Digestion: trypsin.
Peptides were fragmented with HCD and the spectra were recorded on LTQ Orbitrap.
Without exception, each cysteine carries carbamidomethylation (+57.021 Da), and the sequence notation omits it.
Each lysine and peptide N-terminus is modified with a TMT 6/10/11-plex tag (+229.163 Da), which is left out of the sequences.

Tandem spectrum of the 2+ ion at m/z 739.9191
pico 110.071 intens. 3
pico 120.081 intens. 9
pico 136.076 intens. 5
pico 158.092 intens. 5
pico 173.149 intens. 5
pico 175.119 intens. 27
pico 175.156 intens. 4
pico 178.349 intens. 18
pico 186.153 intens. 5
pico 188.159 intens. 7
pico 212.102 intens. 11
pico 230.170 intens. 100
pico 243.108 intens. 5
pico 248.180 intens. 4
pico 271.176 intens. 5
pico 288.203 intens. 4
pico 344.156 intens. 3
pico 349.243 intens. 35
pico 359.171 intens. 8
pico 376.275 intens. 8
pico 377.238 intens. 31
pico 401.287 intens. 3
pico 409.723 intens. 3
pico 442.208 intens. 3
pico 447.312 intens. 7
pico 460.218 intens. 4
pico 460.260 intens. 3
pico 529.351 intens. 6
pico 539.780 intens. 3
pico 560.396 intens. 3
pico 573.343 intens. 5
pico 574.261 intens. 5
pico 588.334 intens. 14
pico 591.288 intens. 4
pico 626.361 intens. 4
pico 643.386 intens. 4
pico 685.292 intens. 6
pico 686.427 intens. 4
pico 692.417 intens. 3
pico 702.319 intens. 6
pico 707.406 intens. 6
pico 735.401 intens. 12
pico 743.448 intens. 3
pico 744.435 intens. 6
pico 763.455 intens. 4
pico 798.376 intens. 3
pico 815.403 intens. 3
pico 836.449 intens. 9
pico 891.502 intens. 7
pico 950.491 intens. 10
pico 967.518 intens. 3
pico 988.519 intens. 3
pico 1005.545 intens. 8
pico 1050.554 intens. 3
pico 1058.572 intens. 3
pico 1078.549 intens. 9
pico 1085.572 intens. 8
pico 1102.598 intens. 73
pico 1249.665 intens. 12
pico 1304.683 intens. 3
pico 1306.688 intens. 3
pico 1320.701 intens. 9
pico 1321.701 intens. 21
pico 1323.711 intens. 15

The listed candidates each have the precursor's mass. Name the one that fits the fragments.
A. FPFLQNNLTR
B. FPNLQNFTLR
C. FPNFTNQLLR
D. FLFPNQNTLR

Result: C, FPNFTNQLLR.

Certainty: secure
Identified fragments:
imm F 120.081
y1-NH3 158.092
y1 175.119
PN internal 212.102
tag ion 230.170
NQ internal 243.108
y2-NH3 271.176
y2 288.203
TNQ internal 344.156
a1 349.243
PNF internal 359.171
b1 377.238
y3 401.287
PNFT internal 460.218
PNFTN internal 574.261
b3 588.334
y5-NH3 626.361
y5 643.386
PNFTNQ internal 702.319
a4 707.406
b4 735.401
y6 744.435
b5 836.449
y7 891.502
b6 950.491
y8-NH3 988.519
y8 1005.545
a7 1050.554
b7 1078.549
y9-NH3 1085.572
y9 1102.598